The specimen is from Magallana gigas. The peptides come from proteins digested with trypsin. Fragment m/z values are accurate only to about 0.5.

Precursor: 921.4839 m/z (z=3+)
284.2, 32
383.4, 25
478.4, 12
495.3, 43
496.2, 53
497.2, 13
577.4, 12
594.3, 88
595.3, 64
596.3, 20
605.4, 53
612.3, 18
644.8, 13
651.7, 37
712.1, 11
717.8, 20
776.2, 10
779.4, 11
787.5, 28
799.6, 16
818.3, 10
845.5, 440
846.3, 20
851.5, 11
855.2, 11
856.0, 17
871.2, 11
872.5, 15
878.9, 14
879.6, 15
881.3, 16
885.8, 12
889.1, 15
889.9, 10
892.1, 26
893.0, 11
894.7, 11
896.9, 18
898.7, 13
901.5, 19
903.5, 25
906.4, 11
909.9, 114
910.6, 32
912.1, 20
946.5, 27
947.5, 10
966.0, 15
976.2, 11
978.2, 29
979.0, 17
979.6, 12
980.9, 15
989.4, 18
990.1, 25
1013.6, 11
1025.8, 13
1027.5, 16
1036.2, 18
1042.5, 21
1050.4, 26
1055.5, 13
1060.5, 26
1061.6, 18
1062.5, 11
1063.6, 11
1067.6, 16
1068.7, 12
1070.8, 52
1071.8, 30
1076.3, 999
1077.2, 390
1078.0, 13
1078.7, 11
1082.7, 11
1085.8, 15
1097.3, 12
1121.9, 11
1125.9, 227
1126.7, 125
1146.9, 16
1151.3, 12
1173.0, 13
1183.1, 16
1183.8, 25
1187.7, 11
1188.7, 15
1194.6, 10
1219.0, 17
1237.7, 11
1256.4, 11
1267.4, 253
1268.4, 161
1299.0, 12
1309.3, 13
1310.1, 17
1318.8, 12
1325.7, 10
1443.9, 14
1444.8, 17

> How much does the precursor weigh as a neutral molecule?
With 1.00728 as the proton mass, (m/z − 1.00728) × 3 = 2761.430 Da.

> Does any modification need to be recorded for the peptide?
No, none.

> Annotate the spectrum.
605.4 -> y(5)+; 946.5 -> y(8)+ +PED; 1060.5 -> y(9)+ +N; 651.7 -> y(11)++ +IK; 978.2 -> y(17)++; 1076.3 -> y(19)++ +PV; 717.8 -> y(19)+++; 1125.9 -> y(20)++ +V; 1267.4 -> y(23)++ +PAD; 845.5 -> y(23)+++; 1042.5 -> y(9)-H2O+; 495.3 -> b(5)-H2O+; 496.2 -> b(5)-NH3+; 594.3 -> b(6)-H2O+; 1070.8 -> b(20)-H2O++; 497.2 -> b(5)-NH3+ 13C; 947.5 -> y(8)+ 13C; 1061.6 -> y(9)+ 13C

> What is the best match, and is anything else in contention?
QTPADVPVTPIQVDIKNPEDYVAPR (very strong)

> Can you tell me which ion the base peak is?
Peak at m/z 1076.3, assigned y(19)++: the last 19 residues (PVTPIQVDIKNPEDYVAPR), charge 2+.

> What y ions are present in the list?
y5, y8, y9, y11, y17, y19, y20 and y23.

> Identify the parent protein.
Fermitin family-like protein 2 (CGI_10011808, K1QAR9), residues 520 to 544.

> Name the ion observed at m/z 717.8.
Ion y(19)+++ is the peak at m/z 717.8: the last 19 residues (PVTPIQVDIKNPEDYVAPR), charge 3+.